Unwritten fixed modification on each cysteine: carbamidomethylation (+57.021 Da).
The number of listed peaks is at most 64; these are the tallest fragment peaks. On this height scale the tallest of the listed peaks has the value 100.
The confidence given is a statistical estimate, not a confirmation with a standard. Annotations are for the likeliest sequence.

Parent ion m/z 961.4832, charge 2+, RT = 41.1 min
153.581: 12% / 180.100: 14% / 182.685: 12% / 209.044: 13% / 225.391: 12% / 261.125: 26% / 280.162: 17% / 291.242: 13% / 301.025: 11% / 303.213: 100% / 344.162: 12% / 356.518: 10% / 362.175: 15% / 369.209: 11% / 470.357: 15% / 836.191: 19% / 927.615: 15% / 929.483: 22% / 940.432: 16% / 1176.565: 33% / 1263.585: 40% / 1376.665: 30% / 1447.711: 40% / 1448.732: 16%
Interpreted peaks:
| m/z | ion |
|---|---|
| 303.213 | y2 |
| 940.432 | y7 |
| 1176.565 | y9 |
| 1263.585 | y10 |
| 1376.665 | y11 |
| 1447.711 | y12 |
| 261.125 | b2 |
| 362.175 | b3 |
| 344.162 | b3-H2O |
| 929.483 | p-CH4SO 2+ |
Peptide matches: {"IM(ox)TIAISHVEYETDKR": "confident, 99%"}
Matched intensity: 64%; Species: Nitrospira moscoviensis; Precursor neutral mass: 1920.952 Da

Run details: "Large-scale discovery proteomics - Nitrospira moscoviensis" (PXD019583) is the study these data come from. The biological material was derived from Nitrospira moscoviensis. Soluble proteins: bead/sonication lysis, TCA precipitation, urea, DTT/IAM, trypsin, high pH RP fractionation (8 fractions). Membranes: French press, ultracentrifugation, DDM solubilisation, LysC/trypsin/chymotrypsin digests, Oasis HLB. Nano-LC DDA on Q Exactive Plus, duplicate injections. Protease for the digest: trypsin.